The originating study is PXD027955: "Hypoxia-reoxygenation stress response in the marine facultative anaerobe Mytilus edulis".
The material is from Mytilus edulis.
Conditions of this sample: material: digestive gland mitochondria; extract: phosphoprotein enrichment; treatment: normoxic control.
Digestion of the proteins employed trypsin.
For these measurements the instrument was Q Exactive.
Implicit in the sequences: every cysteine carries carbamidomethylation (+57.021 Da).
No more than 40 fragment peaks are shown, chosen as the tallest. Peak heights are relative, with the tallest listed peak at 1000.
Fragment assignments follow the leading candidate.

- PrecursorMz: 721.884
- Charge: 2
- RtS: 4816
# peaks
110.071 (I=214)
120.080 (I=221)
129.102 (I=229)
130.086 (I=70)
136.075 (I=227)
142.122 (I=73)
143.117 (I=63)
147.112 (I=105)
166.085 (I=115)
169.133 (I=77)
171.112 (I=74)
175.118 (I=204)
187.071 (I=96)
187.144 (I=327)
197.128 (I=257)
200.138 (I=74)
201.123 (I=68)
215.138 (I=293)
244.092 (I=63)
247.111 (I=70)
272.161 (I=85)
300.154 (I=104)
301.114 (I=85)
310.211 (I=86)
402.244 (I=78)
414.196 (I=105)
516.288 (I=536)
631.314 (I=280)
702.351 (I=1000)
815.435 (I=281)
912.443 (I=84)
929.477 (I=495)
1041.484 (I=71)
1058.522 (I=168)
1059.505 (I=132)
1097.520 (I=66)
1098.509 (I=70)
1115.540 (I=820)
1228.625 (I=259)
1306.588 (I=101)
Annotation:
* 143.117 = int LG-CO
* 171.112 = int LG
* 175.118 = y1
* 187.071 = int GE
* 187.144 = a2
* 197.128 = b2-H2O
* 215.138 = b2
* 244.092 = int EN
* 272.161 = int TLG
* 300.154 = int LGE
* 301.114 = int GEN
* 310.211 = b3-H2O
* 402.244 = y4
* 414.196 = int LGEN
* 516.288 = y5
* 631.314 = y6
* 702.351 = y7
* 815.435 = y8
* 912.443 = y9-NH3
* 929.477 = y9
* 1041.484 = y10-NH3
* 1058.522 = y10
* 1098.509 = y11-NH3
* 1115.540 = y11
* 1228.625 = y12
Sequences that fit:
1) LTLGENIADNGGIR (0.99)
Modified residues: none
Explained intensity: 76%
Bond coverage: 10 of 13
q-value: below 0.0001
Organism: Mytilus edulis
Residues whose order the peaks leave open: L1-T2, G11-I13